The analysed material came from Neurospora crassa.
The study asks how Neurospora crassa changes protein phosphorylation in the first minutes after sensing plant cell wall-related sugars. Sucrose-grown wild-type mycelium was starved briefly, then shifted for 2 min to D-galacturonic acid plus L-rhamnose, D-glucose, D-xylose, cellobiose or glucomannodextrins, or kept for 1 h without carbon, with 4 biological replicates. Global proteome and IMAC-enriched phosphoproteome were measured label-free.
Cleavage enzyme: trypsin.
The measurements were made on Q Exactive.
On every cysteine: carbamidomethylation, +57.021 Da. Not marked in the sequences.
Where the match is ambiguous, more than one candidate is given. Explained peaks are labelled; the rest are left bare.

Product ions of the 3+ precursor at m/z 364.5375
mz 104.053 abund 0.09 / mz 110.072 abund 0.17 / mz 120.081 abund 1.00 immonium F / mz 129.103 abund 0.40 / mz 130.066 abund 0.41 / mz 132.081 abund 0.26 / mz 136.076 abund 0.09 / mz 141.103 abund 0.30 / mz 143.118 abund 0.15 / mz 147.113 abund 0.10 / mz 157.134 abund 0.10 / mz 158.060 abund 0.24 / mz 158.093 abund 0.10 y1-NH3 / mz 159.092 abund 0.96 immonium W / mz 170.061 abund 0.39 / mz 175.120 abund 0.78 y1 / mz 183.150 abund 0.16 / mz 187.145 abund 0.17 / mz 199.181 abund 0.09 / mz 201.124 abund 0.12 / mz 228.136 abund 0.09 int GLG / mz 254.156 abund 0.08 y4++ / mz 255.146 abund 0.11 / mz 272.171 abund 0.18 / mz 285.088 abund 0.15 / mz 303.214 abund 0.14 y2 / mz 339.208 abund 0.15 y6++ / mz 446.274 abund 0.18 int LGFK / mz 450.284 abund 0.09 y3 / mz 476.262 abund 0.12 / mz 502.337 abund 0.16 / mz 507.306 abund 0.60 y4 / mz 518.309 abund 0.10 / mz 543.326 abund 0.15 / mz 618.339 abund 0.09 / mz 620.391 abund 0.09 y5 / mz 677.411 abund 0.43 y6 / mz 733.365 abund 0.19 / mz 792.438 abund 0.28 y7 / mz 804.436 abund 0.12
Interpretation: IWDGLGFKR
Reliability: almost certain
Modifications: none; Explained intensity: 52%; Cleavages seen: 7 of 8; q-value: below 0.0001; Source protein: Histone acetyltransferase Spt10 (NCU09699, Q7S2S7); Residues: 193-201; Species: Neurospora crassa; Observed mass: 1090.591 Da